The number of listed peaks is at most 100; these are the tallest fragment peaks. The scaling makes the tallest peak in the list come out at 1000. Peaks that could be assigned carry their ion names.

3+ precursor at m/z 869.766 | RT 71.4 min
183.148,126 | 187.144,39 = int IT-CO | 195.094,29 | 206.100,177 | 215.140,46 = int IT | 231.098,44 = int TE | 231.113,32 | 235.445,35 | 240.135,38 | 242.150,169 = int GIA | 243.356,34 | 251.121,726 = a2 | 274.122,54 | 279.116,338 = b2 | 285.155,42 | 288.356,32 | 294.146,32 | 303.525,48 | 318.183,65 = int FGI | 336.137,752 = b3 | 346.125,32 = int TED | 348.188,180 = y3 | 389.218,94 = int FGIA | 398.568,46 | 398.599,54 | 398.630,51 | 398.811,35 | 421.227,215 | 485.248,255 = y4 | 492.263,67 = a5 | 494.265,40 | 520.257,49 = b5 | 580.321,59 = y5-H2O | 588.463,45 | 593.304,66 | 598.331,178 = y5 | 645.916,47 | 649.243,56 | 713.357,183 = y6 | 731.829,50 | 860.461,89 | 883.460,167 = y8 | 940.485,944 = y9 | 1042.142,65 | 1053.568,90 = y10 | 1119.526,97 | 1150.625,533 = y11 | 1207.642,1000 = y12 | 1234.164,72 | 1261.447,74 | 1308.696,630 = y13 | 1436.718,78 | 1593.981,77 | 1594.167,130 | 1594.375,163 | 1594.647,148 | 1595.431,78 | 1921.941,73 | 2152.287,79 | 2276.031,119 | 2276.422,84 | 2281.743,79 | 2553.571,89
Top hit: MFGIAITEDGTYTGPIGGLDLHSNK (confidence 99%)
Modified residues: none; Cleavages seen: 13 of 24; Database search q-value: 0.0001; Residues whose order the peaks leave open: M1-F2, I4-A5, I6-Y12, G18-L19, S23-K25

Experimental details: The biological source of the sample is Schistosoma mansoni. The sample: material: esophageal fragment; time: adult, 45 days after mouse infection. The proteins were cleaved with trypsin.